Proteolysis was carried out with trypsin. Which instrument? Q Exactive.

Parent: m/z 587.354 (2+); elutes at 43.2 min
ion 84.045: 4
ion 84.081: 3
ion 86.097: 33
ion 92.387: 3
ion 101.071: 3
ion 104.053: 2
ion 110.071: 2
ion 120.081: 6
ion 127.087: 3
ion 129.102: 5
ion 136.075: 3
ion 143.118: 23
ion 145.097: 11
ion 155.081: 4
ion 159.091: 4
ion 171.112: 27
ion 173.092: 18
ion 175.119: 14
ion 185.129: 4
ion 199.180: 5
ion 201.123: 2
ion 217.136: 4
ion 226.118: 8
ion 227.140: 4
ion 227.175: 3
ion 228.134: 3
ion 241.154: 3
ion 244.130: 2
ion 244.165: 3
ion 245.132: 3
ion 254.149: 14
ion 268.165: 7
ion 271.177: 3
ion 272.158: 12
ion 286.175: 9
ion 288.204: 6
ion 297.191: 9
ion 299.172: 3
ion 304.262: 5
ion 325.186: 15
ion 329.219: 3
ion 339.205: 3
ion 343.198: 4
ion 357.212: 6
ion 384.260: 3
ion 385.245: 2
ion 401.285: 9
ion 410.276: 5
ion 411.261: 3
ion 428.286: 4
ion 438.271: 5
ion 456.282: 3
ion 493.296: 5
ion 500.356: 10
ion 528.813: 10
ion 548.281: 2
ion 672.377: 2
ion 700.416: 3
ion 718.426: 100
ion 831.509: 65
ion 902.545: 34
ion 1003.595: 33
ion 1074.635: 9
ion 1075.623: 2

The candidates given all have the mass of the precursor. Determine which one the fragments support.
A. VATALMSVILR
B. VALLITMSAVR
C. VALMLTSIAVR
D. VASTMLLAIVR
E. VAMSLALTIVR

Answer: A
The matched b and y ions number 13 for A, 4 for B, 4 for C, 4 for D and 4 for E.

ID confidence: 99%
Ion assignments: y6 = 718.426, y7 = 831.509, y8 = 902.545, y9 = 1003.595, imm L/I = 86.097, b2 = 171.112, a2 = 143.118, int. AT = 173.092, b4-18 = 325.186, y1 = 175.119, b3-18 = 254.149, b3 = 272.158, int. AT-28 = 145.097, y4 = 500.356, y10-18(2+) = 528.813, y10 = 1074.635, y3 = 401.285, int. TAL = 286.175, int. ATA-18 = 226.118, int. TAL-18 = 268.165, y2 = 288.204, int. ATAL = 357.212, b5-18 = 438.271, int. IL-28 = 199.180, y9-18(2+) = 493.296, b4 = 343.198, a5 = 428.286, int. AL = 185.129, int. AT-18 = 155.081, int. LM-28 = 217.136, y2-17 = 271.177, int. IL = 227.175, b5 = 456.282, int. LM = 245.132, y3-17 = 384.260, a3 = 244.165, y6-18 = 700.416, imm M = 104.053, int. ATA = 244.130